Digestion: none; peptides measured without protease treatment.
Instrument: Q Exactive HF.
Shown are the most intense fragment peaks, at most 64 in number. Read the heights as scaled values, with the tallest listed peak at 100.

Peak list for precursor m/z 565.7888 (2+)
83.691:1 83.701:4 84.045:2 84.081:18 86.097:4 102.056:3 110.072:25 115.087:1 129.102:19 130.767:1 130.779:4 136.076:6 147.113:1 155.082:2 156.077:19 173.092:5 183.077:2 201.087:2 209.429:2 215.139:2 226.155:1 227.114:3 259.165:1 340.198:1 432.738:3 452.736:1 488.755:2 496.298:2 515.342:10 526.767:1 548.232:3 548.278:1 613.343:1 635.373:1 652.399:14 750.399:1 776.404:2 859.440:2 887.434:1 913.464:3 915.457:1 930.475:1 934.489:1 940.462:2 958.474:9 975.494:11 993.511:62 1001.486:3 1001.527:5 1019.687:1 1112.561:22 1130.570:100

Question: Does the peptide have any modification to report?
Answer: Modifications to report: none.

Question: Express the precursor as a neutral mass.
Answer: 1129.563 Da. Working: subtract the proton mass 1.00728 from the m/z, then multiply by 2.

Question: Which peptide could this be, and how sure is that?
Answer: EAYDRRLAH [0.99]

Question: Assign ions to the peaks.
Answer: imm. E-18 (84.045) | imm. L/I (86.097) | a_1 (102.056) | imm. H (110.072) | imm. Y (136.076) | y_1 (156.077) | a_2 (173.092) | b_2-18 (183.077) | b_2 (201.087) | y_2 (227.114) | y_3 (340.198) | b_7^2 (452.736) | y_4 (496.298) | y_5-17 (635.373) | y_5 (652.399) | y_6-17 (750.399) | b_7-17 (887.434) | y_7-17 (913.464) | b_8-17 (958.474) | b_8 (975.494) | y_8 (1001.527) | precursor (1130.570)

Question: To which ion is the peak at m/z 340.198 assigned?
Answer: mz=340.198; ion=y_3; description=the last 3 residues (LAH), charge 1+